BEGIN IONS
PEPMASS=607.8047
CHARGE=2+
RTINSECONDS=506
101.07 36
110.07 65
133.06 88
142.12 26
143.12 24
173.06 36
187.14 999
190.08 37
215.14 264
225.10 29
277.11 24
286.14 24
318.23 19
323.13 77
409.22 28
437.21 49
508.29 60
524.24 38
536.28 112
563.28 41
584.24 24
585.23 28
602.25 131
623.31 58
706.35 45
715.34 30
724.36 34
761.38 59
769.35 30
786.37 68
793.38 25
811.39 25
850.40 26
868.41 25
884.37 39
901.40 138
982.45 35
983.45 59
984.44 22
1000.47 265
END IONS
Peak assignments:
110.07 Imm-H
133.06 y1+
173.06 y2-NH3+
187.14 a2+
190.08 y2+
215.14 b2+
225.10 int HS
277.11 y3+
286.14 int VDA
409.22 int ALHS
437.21 int DALH
584.24 y6-H2O+
585.23 y6-NH3+
602.25 y6+
715.34 y7+
769.35 y8-NH3+
786.37 y8+
884.37 y9-NH3+
901.40 y9+
982.45 y10-H2O+
983.45 y10-NH3+
1000.47 y10+
Likeliest peptide: TIVDALHSTSGN
Confidence in the match: 99%
Formula: C50H83N15O20
Monoisotopic mass: 1213.5939 Da
Mass error: +0.8 ppm
Share of listed intensity explained: 77%
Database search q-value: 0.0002

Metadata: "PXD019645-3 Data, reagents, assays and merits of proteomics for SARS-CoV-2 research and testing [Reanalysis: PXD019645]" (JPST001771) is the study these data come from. Recorded for this sample: material: cells. Protease: trypsin. Mass spectrometer: Orbitrap Fusion Lumos.